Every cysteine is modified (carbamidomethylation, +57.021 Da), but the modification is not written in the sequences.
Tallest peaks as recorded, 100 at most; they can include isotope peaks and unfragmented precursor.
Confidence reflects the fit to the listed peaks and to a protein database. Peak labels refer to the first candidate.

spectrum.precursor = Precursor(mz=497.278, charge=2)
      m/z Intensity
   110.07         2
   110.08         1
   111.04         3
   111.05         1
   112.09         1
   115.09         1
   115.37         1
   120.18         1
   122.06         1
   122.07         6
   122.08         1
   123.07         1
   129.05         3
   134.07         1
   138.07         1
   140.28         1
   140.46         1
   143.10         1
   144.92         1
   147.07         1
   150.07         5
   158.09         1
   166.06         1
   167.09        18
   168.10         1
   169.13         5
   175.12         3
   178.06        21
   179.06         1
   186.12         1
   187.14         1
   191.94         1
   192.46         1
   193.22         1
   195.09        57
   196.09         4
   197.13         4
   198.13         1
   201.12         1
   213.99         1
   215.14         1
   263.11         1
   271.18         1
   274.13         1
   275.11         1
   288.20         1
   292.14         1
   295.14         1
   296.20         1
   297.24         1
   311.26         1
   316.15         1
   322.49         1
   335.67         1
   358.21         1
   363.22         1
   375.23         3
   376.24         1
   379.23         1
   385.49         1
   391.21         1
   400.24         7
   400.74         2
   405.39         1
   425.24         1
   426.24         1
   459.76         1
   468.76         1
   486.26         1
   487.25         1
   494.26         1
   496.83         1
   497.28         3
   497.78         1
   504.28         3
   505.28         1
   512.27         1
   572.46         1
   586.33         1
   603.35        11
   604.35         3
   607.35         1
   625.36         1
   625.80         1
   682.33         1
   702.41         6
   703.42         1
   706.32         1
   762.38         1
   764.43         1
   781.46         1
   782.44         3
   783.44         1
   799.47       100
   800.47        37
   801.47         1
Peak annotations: imm. H 110.07, imm. R-17 112.09, y1-17 158.09, a2 167.09, a2 iso1 168.10, internal-PV-28 169.13, y1 175.12, b2 195.09, b2 iso1 196.09, internal-PV 197.13, internal-PV iso1 198.13, internal-SL 201.12, y2-17 271.18, b3-18 274.13, y2 288.20, b3 292.14, internal-PVV 296.20, internal-VES 316.15, y3-17 358.21, a4 363.22, y3 375.23, y3 iso1 376.24, b4 391.21, y7^2+ 400.24, y7^2+ iso1 400.74, internal-PVVE 425.24, internal-PVVE iso1 426.24, y8-18^2+ 459.76, y8^2+ 468.76, y4-17 487.25, precursor^2+ 497.28, precursor^2+ iso1 497.78, y4 504.28, y4 iso1 505.28, internal-PVVES 512.27, y5 603.35, y5 iso1 604.35, internal-PVVESL 625.36, y6 702.41, y6 iso1 703.42, y7-18 781.46, y7-17 782.44, y7-17 iso1 783.44, y7 799.47, y7 iso1 800.47, y7 iso2 801.47
Top candidate: GHPVVESLR (0.99)
Mods: none | Intensity explained: 85% | Bonds covered: 8 of 8 | Neutral mass: 992.541 Da

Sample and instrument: Taxonomy: Homo sapiens. Fragment ions were generated by HCD.